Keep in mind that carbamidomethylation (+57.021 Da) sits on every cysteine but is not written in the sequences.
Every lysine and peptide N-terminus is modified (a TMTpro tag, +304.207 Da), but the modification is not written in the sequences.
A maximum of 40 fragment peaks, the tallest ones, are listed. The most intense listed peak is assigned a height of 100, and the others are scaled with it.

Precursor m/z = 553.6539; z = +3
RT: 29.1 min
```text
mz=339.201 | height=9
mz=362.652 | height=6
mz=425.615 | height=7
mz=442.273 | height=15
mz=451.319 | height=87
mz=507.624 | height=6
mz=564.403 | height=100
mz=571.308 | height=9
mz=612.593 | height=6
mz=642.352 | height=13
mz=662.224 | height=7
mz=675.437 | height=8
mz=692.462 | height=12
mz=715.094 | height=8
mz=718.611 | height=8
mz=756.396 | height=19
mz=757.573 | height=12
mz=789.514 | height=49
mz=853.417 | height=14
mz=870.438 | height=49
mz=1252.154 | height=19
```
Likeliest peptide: HEANNPQLK (99%)
Mods: only the fixed ones | Chemical formula: C60[13C]14H121N17[15N]4O21 | Share of listed intensity explained: 81% | Protein match: Stress-induced-phosphoprotein 1 (STIP1, P31948) | Position in protein: 101-109 | Order taken from the database: E2-A3
What each peak is:
```text
mz=339.201 | height=9 | id=internal PQL
mz=362.652 | height=6 | id=?
mz=425.615 | height=7 | id=?
mz=442.273 | height=15 | id=b1
mz=451.319 | height=87 | id=y1
mz=507.624 | height=6 | id=?
mz=564.403 | height=100 | id=y2
mz=571.308 | height=9 | id=?
mz=612.593 | height=6 | id=?
mz=642.352 | height=13 | id=b3
mz=662.224 | height=7 | id=?
mz=675.437 | height=8 | id=y3-NH3
mz=692.462 | height=12 | id=y3
mz=715.094 | height=8 | id=?
mz=718.611 | height=8 | id=?
mz=756.396 | height=19 | id=b4
mz=757.573 | height=12 | id=?
mz=789.514 | height=49 | id=y4
mz=853.417 | height=14 | id=b5-NH3
mz=870.438 | height=49 | id=b5
mz=1252.154 | height=19 | id=?
```

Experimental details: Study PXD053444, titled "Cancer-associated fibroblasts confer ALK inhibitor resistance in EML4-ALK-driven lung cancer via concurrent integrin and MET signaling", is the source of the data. The biological source of the sample is Homo sapiens. The sample: run type: fraction series; extract: whole proteome (no phospho-enrichment); tmt channels: vehicle (DMSO) or ALK inhibitor (AL1), monoculture or coculture with fibroblasts, 4 replicates each; fraction: 12. enzyme=trypsin. Tandem mass spectra were obtained on Q Exactive.